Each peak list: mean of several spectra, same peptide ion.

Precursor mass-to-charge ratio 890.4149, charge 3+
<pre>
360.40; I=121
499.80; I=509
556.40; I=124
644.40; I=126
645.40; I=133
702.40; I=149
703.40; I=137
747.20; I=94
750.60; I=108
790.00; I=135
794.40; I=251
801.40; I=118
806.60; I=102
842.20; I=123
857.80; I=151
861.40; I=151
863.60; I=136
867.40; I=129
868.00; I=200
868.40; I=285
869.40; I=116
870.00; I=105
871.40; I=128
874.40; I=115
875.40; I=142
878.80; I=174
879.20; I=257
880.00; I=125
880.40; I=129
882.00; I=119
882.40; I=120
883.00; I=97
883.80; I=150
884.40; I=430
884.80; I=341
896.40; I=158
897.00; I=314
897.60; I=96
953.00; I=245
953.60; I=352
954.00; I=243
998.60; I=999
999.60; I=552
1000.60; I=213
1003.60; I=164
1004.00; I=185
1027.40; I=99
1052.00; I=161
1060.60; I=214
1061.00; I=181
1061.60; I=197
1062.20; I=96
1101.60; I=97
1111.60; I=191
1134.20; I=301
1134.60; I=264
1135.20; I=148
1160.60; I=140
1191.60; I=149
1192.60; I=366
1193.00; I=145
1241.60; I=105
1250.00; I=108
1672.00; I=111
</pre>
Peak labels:
360.40	y3
644.40	y5
998.60	y8
499.80	y8^2
1111.60	y9
556.40	y9^2
702.40	y11^2
794.40	y13^2
868.40	y14^2
896.40	y15^2
953.00	y16^2
1004.00	y17^2
1060.60	y18^2
1134.20	y19^2
1191.60	y20^2
1672.00	b15
861.40	b8-17
999.60	y8 isotope
Assignment: TGEDM[+15.9949]NTIGFAIYELPQEFHGQR (0.99)
Calculated monoisotopic mass: 2668.2228 Da | Order taken from the database: T1-E3, A11-I12, Y13-E14, P16-E18, F19-H20, G21-R23

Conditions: Taxonomy: Danio rerio. The fragments were produced by CID. The fragment scans are low resolution (about ±0.5 m/z).